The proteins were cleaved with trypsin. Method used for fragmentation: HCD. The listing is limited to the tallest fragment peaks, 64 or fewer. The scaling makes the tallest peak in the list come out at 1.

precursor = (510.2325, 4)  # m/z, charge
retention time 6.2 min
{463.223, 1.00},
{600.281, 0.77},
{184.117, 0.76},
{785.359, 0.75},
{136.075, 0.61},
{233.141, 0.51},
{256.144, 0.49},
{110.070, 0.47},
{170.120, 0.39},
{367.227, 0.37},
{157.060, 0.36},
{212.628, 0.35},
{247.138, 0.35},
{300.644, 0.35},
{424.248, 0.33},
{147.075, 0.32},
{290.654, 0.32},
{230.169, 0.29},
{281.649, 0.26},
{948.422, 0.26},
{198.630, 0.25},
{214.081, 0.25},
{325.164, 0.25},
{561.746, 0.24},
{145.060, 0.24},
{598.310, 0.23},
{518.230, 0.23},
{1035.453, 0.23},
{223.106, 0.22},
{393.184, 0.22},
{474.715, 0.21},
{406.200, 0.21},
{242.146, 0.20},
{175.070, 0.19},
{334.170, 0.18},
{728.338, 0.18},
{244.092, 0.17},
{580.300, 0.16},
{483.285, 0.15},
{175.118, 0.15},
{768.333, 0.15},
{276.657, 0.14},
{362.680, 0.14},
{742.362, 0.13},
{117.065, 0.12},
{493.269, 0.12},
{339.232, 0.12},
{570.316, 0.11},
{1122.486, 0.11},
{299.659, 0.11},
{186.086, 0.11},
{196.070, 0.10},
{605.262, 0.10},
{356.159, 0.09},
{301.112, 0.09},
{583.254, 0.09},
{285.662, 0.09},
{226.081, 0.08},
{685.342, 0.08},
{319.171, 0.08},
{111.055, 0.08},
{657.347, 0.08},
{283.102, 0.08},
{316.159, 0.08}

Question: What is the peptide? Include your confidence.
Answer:
1. [TMT6plex]-HGSSSGSSSSYGQHGSGSR (confidence 99%)

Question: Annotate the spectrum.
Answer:
y5	463.223
y6	600.281
b1²⁺	184.117
y8	785.359
imm. Y	136.075
b3²⁺	256.144
imm. H	110.070
b1	367.227
int(SS-H2O)	157.060
b2²⁺	212.628
b3-H2O²⁺	247.138
y6²⁺	300.644
b2	424.248
int(SS-CO)	147.075
b4-H2O²⁺	290.654
tag ion	230.169
y9	948.422
y11²⁺	561.746
int(GS)	145.060
b4	598.310
y10²⁺	518.230
y10	1035.453
y8²⁺	393.184
y9²⁺	474.715
y4	406.200
int(SS)	175.070
b5-H2O²⁺	334.170
y7	728.338
b4-H2O	580.300
a3	483.285
y1	175.118
y8-NH3	768.333
b6-H2O²⁺	362.680
b6	742.362
int(GS-CO)	117.065
b3-H2O	493.269
a1	339.232
a4	570.316
y11	1122.486
b4²⁺	299.659
int(GQ)	186.086
y12²⁺	605.262
y7-NH3²⁺	356.159
y6-NH3	583.254
b5	685.342
y3	319.171
a5	657.347

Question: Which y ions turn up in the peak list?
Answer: y1, y3, y4, y5, y6, y7, y8, y9, y10, y11 and y12.

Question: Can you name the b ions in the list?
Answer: b1, b2, b3, b4, b5 and b6.

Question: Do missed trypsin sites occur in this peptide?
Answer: Count: 0.

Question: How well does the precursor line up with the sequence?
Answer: Since the calculated m/z is 510.2348, the error works out to -4.4 ppm.